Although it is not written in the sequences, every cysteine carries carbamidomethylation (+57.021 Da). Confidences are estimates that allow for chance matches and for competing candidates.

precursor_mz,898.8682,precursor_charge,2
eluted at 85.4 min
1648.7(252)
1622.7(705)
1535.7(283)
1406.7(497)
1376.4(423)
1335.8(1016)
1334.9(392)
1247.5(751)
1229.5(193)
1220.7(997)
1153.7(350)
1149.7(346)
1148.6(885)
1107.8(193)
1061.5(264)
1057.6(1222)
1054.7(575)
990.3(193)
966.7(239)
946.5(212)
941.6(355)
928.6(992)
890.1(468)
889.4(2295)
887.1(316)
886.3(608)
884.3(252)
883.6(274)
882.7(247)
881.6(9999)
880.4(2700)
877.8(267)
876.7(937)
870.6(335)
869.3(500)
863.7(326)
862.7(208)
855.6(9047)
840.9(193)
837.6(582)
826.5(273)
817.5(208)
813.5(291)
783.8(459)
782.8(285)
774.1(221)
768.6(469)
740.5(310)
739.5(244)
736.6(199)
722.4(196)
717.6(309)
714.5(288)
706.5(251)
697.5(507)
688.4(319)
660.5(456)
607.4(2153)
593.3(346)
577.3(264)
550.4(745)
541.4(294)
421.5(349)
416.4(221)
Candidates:
* CTEADYECAFEFVR (almost certain, 99%)
Mods: only the fixed ones
Chemical formula: C77H109N19O27S2
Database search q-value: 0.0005
Protein: Vacuolar protein sorting/targeting protein VPS10 (PEP1, P32319)
Position in protein: 650-663
Fragment ions:
421.5 → y3
550.4 → y4
577.3 → b5
697.5 → y5
722.4 → b6-H2O
740.5 → b6
869.3 → b7
928.6 → y7
1057.6 → y8
1220.7 → y9
1229.5 → b10-H2O
1247.5 → b10
1335.8 → y10
1376.4 → b11
1406.7 → y11
1535.7 → y12
1622.7 → b13

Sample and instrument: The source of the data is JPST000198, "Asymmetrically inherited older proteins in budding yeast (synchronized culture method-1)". Organism of origin: Saccharomyces cerevisiae. The study looks for older proteins that are asymmetrically kept by budding yeast mother cells during division. Cells were synchronized in G1 with alpha-factor mating pheromone, then grown through one cycle while newly made proteins were labelled with a stable isotope amino acid. Mother and daughter cells were then separated and analysed in three datasets, each split into fractions. Conditions of this sample: material: mother cells; treatment: alpha-factor synchronization; time: one cell cycle after G1 release; fraction: fraction 2. The digesting enzyme was trypsin. Measured on LTQ Orbitrap. Fragments were measured at unit resolution, so match them within 0.5 m/z.